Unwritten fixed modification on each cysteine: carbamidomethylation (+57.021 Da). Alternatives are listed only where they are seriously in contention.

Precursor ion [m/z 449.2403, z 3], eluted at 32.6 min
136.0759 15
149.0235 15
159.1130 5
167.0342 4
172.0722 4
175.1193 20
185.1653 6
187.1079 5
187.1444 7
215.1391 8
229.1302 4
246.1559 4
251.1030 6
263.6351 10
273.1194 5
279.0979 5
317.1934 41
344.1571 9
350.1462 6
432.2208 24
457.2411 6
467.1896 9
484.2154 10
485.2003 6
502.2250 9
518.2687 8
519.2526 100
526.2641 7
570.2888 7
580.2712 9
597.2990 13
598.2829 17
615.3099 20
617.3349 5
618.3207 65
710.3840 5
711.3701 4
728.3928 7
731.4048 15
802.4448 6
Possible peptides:
* ITGNASAIVSN[Deamidated]AAR - 99%
PTMs: deamidation on N11
Calculated mass: 1344.6997 Da
Share of listed intensity explained: 77%
Cleavages seen: 10 of 13
Protein match: C-phycocyanin beta subunit (cpcB, Q54714)
Neutral mass: 1344.699 Da
Residues whose order the peaks leave open: I1-T2, G3-A5
Marked peaks:
175.1193 y1
246.1559 y2
317.1934 y3
432.2208 y4
519.2526 y5
618.3207 y6
731.4048 y7
802.4448 y8
215.1391 b2
457.2411 b5
615.3099 b7
728.3928 b8
229.1302 y2-NH3
502.2250 y5-NH3
526.2641 b6-H2O
597.2990 b7-H2O
598.2829 b7-NH3
710.3840 b8-H2O
711.3701 b8-NH3
187.1444 a2
159.1130 internal VS-CO
172.0722 internal GN
187.1079 internal VS
273.1194 internal TGN
344.1571 internal TGNA

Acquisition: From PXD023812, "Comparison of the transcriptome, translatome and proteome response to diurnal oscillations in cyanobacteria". Sample source (organism): Synechocystis sp. PCC 6803 substr. GT-I. The study asks why oscillating transcription under day-night cycles does not translate into oscillating protein levels in cyanobacteria. Synechocystis sp. PCC 6803 was grown in a turbidostat photobioreactor under an artificial sinusoidal day-night light regime and sampled at five diurnal time points in duplicate. The runs are the shotgun proteomics layer of a transcriptome, translatome and proteome comparison. Experimental condition: strain: PCC 6803 substrain GT-I; material: cells; medium: BG-11; setting: turbidostat photobioreactor, artificial day-night light regime, 7% CO2. Digestion enzyme: trypsin. Note that the data were acquired on Q Exactive HF with HCD fragmentation.